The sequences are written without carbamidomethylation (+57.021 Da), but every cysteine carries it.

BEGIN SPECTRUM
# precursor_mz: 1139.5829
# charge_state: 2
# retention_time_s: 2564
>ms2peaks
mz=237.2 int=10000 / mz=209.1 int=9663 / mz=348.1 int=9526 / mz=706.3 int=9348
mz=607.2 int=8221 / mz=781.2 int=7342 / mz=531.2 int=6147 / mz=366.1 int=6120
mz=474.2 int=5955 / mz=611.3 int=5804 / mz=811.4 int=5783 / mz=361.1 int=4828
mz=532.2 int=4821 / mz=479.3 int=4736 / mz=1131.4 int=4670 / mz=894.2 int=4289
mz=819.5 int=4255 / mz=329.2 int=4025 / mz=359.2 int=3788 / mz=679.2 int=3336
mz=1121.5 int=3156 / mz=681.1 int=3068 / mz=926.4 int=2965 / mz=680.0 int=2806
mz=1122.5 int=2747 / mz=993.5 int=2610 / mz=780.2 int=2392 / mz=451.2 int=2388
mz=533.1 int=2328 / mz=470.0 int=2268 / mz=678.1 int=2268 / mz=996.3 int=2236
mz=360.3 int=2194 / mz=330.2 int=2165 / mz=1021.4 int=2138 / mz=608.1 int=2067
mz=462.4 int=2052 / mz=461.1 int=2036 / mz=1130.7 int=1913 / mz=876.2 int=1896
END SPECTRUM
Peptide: HVEIQVLADNYGNTIHLGER 99%
Modifications: none | Chemical formula: C99H156N30O32 | Matched intensity: 54% | Bond coverage: 10 of 19 | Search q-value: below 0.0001 | Protein: Biotin carboxylase 1 (accC1, P49787) | Position in protein: 208-227 | Observed mass: 2277.151 Da
Ion assignments: 209.1 a2, 237.2 b2, 348.1 b3-18, 361.1 y3, 366.1 b3, 451.2 a4, 461.1 b4-18, 474.2 y4, 479.3 b4, 607.2 b5, 608.1 b5 M+1, 611.3 y5, 706.3 b6, 819.5 b7, 996.3 y9, 1021.4 y18^2, 1130.7 parent-18^2

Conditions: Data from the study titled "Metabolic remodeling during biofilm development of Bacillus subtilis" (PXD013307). The sample was prepared from Bacillus subtilis subsp. subtilis NCIB 3610 = ATCC 6051 = DSM 10. Experimental condition: strain: NCIB 3610; material: pellicle biofilm cells; time: 32 h. Protease for the digest: trypsin. How were the ions fragmented? By HCD. Expect fragment mass errors of up to 0.5 m/z.